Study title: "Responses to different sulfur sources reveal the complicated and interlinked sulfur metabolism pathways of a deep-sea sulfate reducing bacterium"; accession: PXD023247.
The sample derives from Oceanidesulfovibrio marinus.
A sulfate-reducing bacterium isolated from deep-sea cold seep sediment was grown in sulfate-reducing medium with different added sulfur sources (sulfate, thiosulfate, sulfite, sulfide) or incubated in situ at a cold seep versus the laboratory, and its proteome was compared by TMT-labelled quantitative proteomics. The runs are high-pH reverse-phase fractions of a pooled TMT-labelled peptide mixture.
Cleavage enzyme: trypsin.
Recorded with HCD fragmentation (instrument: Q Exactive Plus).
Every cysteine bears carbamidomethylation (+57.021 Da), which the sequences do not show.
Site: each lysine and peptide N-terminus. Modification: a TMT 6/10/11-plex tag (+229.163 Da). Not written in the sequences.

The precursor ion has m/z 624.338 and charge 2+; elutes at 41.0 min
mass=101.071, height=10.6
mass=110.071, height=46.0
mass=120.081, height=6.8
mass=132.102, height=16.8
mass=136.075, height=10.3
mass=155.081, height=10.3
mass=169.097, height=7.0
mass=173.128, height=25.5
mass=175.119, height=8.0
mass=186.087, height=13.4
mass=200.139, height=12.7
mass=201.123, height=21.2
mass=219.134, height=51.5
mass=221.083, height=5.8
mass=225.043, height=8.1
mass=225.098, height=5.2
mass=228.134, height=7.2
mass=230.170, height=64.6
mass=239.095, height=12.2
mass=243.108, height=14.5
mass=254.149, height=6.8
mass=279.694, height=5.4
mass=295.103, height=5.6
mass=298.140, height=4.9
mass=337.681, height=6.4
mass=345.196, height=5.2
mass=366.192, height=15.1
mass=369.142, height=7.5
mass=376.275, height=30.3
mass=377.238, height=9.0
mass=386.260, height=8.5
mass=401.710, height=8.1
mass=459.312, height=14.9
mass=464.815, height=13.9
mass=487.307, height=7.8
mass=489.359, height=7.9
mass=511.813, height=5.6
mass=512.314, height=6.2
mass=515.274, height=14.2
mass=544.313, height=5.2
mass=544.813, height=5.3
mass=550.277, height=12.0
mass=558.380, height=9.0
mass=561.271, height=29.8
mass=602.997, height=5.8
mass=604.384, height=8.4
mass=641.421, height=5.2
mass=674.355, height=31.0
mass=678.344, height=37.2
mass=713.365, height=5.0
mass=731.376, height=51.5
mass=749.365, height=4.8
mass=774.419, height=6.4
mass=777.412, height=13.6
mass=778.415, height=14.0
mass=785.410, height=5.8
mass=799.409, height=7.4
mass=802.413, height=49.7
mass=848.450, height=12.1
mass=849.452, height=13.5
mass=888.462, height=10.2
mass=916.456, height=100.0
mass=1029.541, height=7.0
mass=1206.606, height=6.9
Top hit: DSELGANISI (confident, 99%)
Calculated monoisotopic mass: 1246.6608 Da; Cleavages seen: 8 of 9; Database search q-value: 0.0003; Observed mass: 1246.661 Da; Order not fixed by the main ion series: S2-E3
Assignments:
132.102  y1
201.123  y2-H2O
219.134  y2
230.170  tag ion
243.108  int GAN
345.196  b1
561.271  b3
674.355  b4
713.365  b5-H2O
731.376  b5
774.419  a6
802.413  b6
888.462  a7
916.456  b7
1029.541  b8